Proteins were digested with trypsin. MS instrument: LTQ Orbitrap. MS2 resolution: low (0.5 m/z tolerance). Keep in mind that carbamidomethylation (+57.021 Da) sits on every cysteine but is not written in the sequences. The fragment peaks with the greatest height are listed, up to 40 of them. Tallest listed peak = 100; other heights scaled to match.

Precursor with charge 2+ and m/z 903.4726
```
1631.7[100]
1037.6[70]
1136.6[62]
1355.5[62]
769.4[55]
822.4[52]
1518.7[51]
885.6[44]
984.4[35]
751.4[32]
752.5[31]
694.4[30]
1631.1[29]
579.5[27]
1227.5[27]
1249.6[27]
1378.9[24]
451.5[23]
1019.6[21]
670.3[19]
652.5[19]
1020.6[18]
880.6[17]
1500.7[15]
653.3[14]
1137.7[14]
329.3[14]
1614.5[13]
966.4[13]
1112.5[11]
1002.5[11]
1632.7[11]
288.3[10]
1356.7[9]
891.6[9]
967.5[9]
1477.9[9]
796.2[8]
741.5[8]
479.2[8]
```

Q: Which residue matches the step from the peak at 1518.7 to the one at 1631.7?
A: Gap of 113.0 observed, consistent with residue mass 113.1 for leucine or isoleucine (L/I).

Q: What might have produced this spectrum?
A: NTLVEIVQSQDQYIR
Probability correct: 99%

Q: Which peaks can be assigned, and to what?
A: {"b14": 1631.7, "y8": 1037.6, "y9": 1136.6, "b12": 1355.5, "b7": 769.4, "y6": 822.4, "b13": 1518.7, "b9": 984.4, "b7-H2O": 751.4, "y5": 694.4, "y4": 579.5, "b11": 1227.5, "y10": 1249.6, "y11": 1378.9, "y3": 451.5, "y8-H2O": 1019.6, "b6": 670.3, "b6-H2O": 652.5, "b8-NH3": 880.6, "b13-H2O": 1500.7, "y9 13C": 1137.7, "b3": 329.3, "b9-H2O": 966.4, "b10": 1112.5, "b14 13C": 1632.7, "y2": 288.3, "b12 13C": 1356.7, "y12": 1477.9, "y13++": 796.2, "a7": 741.5}

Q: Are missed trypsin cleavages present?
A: No, none.

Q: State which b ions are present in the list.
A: b3, b6, b7, b9, b10, b11, b12, b13 and b14.

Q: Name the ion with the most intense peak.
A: The ion b14 accounts for m/z 1631.7: the first 14 residues (NTLVEIVQSQDQYI), charge 1+.